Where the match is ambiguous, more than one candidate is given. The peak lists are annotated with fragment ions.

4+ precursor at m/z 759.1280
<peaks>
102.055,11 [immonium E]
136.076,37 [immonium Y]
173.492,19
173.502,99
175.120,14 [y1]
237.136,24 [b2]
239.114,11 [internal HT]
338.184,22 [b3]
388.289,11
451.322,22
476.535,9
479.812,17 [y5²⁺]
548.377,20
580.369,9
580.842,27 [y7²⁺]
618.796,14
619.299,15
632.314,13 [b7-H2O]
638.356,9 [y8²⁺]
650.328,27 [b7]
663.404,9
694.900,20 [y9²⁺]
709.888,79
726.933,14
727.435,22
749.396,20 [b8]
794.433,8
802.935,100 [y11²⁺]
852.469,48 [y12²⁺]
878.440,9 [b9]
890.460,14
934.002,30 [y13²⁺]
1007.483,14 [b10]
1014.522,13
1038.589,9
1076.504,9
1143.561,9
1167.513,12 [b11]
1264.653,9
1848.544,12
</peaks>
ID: VHTPSGAVEEC(+57.02)YVSELDSDK(+304.21)HTIR (very strong)
Modifications: carbamidomethylation on C11 and a TMTpro tag on K20 | Calculated mass: 3032.4834 Da | Intensity explained: 52% | Bonds covered: 14 of 23 | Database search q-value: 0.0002 | Protein's organism: Mus musculus | Residues whose order the peaks leave open: V1-H2, P4-A7, S14-E15, S18-D19, K20-I23

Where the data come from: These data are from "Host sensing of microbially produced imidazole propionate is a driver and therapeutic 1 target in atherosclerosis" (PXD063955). This one is from Mus musculus. Digestion of the proteins employed trypsin. Which instrument and fragmentation? Orbitrap Fusion and HCD.